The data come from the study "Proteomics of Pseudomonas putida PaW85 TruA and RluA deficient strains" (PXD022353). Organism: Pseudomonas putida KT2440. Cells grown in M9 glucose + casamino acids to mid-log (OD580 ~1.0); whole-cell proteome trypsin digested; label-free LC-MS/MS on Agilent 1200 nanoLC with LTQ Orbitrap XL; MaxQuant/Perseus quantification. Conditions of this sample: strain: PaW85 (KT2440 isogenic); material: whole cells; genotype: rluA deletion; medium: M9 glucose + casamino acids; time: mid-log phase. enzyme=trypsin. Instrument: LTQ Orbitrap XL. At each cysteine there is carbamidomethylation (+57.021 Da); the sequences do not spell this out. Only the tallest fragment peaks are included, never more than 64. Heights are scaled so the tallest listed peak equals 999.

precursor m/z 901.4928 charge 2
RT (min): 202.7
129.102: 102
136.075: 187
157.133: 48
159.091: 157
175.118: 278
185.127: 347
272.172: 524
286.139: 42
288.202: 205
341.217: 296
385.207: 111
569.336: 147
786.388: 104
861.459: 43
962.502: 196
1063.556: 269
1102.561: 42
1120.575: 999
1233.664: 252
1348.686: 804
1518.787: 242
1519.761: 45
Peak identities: 175.118: y1, 288.202: y2, 861.459: y8, 962.502: y9, 1063.556: y10, 1120.575: y11, 1233.664: y12, 1348.686: y13, 1518.787: y15, 185.127: b2, 341.217: b4, 1102.561: y11-H2O, 157.133: a2, 286.139: internal GID, 385.207: internal VGID
ID: LAVGIDLGTTNSMVAALR 0.99
PTMs: none | Formula: C77H136N22O25S | Matched intensity: 77% | Bonds covered: 11 of 17 | Residues whose order the peaks leave open: L1-A2, N11-A16